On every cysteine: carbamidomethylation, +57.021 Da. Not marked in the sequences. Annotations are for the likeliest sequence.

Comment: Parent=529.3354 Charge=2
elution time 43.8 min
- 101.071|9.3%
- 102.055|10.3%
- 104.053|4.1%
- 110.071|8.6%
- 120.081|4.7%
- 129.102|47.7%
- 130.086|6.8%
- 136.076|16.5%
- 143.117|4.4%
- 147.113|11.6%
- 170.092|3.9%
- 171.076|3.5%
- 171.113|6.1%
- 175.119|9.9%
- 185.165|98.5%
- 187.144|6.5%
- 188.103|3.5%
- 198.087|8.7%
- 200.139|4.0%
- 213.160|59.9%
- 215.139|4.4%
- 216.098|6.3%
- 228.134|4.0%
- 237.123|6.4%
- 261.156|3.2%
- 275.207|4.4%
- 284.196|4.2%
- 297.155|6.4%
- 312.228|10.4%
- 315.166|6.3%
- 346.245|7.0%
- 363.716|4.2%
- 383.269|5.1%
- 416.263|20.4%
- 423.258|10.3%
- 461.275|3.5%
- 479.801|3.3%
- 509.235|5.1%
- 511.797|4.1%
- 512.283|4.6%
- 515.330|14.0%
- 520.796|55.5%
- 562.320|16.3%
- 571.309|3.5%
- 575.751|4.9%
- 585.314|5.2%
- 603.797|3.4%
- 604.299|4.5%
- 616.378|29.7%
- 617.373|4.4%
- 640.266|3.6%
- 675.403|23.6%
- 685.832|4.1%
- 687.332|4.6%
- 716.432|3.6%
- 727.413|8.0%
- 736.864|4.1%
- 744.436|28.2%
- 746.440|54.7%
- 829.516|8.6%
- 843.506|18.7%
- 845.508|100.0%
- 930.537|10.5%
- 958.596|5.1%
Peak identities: 147.113: y1 +K, 275.207: y2 +K, 346.245: y3 +A, 461.275: y4 +D, 562.320: y5 +T, 675.403: y6 +I, 746.440: y7 +A, 845.508: y8 +V, 423.258: y8++, 958.596: y9 +I, 479.801: y9++, 213.160: b2 +VI, 312.228: b3 +V, 383.269: b4 +A, 129.102: y1-H2O, 130.086: y1-NH3, 185.165: a2, 143.117: int. VA-CO, 171.113: int. VA, 187.144: int. IT-CO, 200.139: int. AK, 215.139: int. IT, 284.196: int. IVA
Sequence: VIVAITDAKK
Probability correct: 0.99
Mods: none
Elemental formula: C48H88N12O14
Theoretical neutral mass: 1056.6543 Da
Precursor mass error: +1.8 ppm
Bond coverage: 9 of 9
Observed mass: 1056.656 Da
Order not fixed by the main ion series: none
Probably mixed in: QSVQTVGAIR [z=2] - 175.119: y1, 216.098: b2, 315.166: b3, 416.263: y4, 515.330: y5, 616.378: y6, 744.436: y7, 843.506: y8, 930.537: y9

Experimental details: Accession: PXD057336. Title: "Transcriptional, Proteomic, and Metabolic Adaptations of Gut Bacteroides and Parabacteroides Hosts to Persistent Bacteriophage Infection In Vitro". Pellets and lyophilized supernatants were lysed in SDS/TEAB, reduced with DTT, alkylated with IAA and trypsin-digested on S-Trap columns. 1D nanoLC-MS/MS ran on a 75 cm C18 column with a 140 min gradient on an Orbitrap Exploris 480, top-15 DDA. The proteins were cleaved with trypsin. Recorded with HCD fragmentation (instrument: Orbitrap Exploris 480).